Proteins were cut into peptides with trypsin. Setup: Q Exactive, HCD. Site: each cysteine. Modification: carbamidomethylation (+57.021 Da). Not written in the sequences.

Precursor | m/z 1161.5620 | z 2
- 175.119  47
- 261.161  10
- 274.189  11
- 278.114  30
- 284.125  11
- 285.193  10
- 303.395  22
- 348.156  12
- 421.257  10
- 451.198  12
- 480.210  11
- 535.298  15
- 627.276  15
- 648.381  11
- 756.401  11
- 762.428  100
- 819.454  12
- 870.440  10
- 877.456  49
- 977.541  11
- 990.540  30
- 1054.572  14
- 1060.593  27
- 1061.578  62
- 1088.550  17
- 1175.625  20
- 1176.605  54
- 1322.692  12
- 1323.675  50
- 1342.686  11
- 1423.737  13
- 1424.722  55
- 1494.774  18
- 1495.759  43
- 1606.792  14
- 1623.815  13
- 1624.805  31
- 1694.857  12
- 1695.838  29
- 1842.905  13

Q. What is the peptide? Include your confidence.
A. TTYNFAEATFDALN(+0.98)NLNFVR 0.98

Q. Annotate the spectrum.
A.
  175.12 y1
  274.19 y2
  278.11 internal YN
  348.16 b3-H2O
  421.26 y3
  480.21 b4
  535.30 y4
  627.28 b5
  648.38 y5
  762.43 y6
  877.46 y7
  990.54 y8
  1061.58 y9
  1176.61 y10
  1323.68 y11
  1424.72 y12
  1495.76 y13
  1606.79 y14-H2O
  1624.81 y14
  1695.84 y15
  1842.91 y16

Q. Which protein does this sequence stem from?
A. Small ribosomal subunit protein uS5 (rps5, Q6LXD3), residues 189 to 208.

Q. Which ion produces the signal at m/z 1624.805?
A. m/z 1624.805 corresponds to y14, i.e. the last 14 residues (EATFDALNNLNFVR), charge 1+.